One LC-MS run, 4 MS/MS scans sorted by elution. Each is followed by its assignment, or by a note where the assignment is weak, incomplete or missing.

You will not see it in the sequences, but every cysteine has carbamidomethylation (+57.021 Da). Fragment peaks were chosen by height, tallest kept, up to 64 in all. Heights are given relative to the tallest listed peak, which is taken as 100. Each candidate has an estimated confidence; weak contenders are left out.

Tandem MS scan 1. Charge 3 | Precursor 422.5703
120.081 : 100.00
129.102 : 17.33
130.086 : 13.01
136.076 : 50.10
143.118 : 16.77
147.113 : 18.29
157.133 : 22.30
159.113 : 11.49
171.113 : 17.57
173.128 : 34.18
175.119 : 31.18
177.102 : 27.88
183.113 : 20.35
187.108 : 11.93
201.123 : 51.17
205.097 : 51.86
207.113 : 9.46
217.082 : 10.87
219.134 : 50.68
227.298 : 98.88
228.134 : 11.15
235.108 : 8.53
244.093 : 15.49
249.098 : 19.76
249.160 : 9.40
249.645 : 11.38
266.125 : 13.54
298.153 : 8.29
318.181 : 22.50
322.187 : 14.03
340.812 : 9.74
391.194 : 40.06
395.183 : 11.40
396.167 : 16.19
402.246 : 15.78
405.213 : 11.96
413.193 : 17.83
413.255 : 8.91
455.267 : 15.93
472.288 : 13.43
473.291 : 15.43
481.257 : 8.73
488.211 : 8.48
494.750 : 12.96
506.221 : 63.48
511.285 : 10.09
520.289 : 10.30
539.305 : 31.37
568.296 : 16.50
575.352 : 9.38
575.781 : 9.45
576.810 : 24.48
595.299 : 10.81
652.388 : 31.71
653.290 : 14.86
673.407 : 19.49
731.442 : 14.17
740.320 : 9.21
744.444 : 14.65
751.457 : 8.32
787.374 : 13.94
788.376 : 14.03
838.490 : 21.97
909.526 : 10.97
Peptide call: LNEASVLHNLR
Match probability: 99%
Elemental formula: C54H92N18O17
Fragment matches: 652.388: y5+; 539.305: y4+; 175.119: y1+; 576.810: y10++; 318.181: y5-NH3++; 838.490: y7+; 568.296: y10-NH3++; 455.267: y8++; 402.246: y3+; 228.134: b2+; 909.526: y8+; 751.457: y6+

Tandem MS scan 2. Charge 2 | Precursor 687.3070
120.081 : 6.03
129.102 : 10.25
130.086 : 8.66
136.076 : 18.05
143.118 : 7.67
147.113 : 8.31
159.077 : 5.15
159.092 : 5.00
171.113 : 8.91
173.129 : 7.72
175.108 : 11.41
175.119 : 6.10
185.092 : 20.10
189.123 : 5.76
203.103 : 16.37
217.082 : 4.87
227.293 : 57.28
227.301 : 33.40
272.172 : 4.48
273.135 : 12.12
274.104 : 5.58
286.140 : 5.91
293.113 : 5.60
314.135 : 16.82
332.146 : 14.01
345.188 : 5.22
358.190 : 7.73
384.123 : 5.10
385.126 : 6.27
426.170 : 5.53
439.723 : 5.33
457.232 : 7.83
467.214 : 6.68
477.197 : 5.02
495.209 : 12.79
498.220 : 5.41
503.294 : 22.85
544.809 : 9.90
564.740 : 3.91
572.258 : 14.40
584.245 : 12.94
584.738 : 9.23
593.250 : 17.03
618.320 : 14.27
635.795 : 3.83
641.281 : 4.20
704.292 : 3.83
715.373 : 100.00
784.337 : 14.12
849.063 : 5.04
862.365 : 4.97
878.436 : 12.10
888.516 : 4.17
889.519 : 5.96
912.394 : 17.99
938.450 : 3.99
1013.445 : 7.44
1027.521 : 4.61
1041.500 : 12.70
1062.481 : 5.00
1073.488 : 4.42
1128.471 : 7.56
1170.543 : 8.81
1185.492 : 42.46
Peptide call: NWRDPDQTDGLG
Match probability: 99%
Elemental formula: C57H84N18O22 | Taxon: Homo sapiens
Fragment matches: 1185.492: b10+; 912.394: b7+; 593.250: b10++; 572.258: b4+; 784.337: b6+; 584.245: b10-H2O++; 273.135: a2+; 584.738: b10-NH3++; 171.113: y2-H2O+; 457.232: b3+; 1128.471: b9+; 1013.445: b8+; 286.140: int DGL; 189.123: y2+; 274.104: int TDG; 498.220: b8-H2O++; 159.092: immonium W; 1073.488: y10+; 641.281: b11-NH3++; 564.740: b9++

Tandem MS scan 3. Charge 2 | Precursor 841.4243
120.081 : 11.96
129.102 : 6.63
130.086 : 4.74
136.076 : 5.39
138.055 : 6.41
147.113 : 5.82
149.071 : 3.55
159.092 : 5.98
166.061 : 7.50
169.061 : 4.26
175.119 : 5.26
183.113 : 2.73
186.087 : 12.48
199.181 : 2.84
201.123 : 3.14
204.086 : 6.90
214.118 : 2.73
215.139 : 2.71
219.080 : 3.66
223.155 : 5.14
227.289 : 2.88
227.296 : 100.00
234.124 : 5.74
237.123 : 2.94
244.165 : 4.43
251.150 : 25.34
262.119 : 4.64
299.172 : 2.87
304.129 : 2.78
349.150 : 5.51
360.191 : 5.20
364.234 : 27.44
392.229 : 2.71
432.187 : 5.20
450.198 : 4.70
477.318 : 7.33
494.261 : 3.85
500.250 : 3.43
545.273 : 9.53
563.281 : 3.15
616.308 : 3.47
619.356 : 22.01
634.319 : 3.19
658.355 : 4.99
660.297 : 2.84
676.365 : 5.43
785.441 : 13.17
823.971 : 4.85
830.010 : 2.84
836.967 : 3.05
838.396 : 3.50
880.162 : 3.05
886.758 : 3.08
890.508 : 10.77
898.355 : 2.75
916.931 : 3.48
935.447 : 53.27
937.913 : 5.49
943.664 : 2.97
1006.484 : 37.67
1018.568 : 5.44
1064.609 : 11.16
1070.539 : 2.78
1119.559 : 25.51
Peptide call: GQYTLLAPTNEAFEK
Match probability: 99%
Elemental formula: C76H116N18O25 | Taxon: Homo sapiens
Fragment matches: 935.447: y8+; 1006.484: y9+; 1119.559: y10+; 186.087: b2+; 120.081: immonium F; 545.273: b5-H2O+; 129.102: y1-H2O+; 147.113: y1+; 349.150: b3+; 676.365: b6+; 136.076: immonium Y; 432.187: b4-H2O+; 658.355: b6-H2O+; 130.086: y1-NH3+; 450.198: b4+; 169.061: b2-NH3+; 494.261: y4+; 838.396: y7+; 563.281: b5+; 660.297: int PTNEAF

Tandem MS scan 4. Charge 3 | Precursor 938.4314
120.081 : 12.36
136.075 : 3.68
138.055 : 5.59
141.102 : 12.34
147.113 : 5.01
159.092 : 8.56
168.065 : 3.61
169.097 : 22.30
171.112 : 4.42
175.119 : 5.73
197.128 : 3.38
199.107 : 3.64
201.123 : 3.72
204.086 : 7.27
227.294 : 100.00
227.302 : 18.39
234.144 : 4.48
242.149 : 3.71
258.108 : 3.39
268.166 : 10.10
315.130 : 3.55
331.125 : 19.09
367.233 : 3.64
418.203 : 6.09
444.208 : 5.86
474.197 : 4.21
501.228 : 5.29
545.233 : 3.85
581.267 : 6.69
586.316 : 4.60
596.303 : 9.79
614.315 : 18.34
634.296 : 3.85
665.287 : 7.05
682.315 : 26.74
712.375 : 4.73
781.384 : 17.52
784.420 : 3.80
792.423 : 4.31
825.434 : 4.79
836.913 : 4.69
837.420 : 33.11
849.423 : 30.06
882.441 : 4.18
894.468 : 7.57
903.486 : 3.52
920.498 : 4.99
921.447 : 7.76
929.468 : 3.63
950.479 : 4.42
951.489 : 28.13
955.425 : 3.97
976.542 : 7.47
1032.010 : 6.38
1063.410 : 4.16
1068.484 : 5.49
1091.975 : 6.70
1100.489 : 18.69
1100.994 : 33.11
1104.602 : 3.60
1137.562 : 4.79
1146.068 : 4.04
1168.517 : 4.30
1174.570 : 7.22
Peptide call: SDQIGLPDFNAGAM[Oxidation]ENWGLVTYREN
Match probability: 80%
Lower-ranked matches: SDQIGLP[Oxidation]DFNAGAMENWGLVTYREN - 10%
Taxon: Homo sapiens
Fragment matches, assuming the first: 1100.994: y19++ M+1; 951.489: y8+; 682.315: y5+; 331.125: b3+; 1100.489: y19++; 614.315: b6+; 781.384: y6+; 120.081: immonium F; 268.166: int GLP; 596.303: b6-H2O+; 159.092: immonium W; 894.468: y7+; 665.287: y5-NH3+; 1091.975: y19-NH3++; 581.267: y4+; 418.203: y3+; 444.208: b4+; 501.228: b5+; 1137.562: y9+; 586.316: a6+; 474.197: int PDFN; 545.233: int PDFNA; 136.075: immonium Y

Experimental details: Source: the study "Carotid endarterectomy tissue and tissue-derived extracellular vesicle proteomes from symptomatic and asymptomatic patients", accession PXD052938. Taxonomy: Homo sapiens. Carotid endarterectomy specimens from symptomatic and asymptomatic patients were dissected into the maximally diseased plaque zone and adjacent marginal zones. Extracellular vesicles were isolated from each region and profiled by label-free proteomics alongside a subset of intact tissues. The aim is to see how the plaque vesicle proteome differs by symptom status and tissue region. Proteolytic enzyme: trypsin. Mass spectrometer Orbitrap Exploris 480, fragmentation HCD.